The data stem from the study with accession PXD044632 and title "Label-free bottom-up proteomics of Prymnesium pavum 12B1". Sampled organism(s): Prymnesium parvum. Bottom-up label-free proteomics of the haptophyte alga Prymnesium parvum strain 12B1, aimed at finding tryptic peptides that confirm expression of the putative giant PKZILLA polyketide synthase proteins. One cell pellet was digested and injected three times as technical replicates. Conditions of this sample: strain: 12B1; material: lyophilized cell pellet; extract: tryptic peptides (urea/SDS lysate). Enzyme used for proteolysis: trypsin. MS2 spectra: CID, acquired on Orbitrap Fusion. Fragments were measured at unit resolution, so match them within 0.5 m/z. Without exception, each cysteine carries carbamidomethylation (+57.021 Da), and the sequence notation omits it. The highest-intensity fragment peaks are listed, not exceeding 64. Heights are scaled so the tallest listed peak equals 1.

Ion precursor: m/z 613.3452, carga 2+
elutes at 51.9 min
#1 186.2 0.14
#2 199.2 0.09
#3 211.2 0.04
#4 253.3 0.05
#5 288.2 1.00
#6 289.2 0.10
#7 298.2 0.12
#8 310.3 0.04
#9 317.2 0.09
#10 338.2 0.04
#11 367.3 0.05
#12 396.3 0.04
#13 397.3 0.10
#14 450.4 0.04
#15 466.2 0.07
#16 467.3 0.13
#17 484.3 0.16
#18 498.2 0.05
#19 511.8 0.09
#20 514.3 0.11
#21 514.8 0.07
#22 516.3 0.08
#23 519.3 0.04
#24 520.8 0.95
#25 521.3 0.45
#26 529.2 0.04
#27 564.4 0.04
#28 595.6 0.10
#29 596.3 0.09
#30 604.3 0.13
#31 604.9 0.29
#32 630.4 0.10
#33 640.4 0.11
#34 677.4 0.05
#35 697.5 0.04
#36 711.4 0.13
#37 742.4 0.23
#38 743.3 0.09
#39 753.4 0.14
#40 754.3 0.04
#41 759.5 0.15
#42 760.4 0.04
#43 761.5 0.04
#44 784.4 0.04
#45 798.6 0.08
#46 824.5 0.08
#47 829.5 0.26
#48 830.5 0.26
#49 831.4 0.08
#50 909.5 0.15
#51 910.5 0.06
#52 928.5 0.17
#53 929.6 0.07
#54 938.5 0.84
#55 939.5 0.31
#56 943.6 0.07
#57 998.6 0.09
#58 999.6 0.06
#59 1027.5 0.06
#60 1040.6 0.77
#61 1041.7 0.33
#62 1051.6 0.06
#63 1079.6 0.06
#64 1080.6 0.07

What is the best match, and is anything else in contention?
GKPLAENLDLR
Match probability: 99%

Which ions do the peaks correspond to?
{"186.2": "b2", "288.2": "y2", "396.3": "b4", "450.4": "b5-NH3", "467.3": "b5", "511.8": "y9-H2O(2+)", "516.3": "y4", "520.8": "y9(2+)", "596.3": "b6", "604.3": "precursor-H2O(2+)", "630.4": "y5", "742.4": "y6-NH3", "743.3": "y6-NH3 iso1", "759.5": "y6", "760.4": "y6 iso1", "830.5": "y7", "831.4": "y7 iso1", "938.5": "b9", "939.5": "b9 iso1", "943.6": "y8", "1040.6": "y9", "1041.7": "y9 iso1", "1051.6": "b10"}

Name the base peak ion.
Peak m/z 288.2 -> y2: the last 2 residues (LR), charge 1+.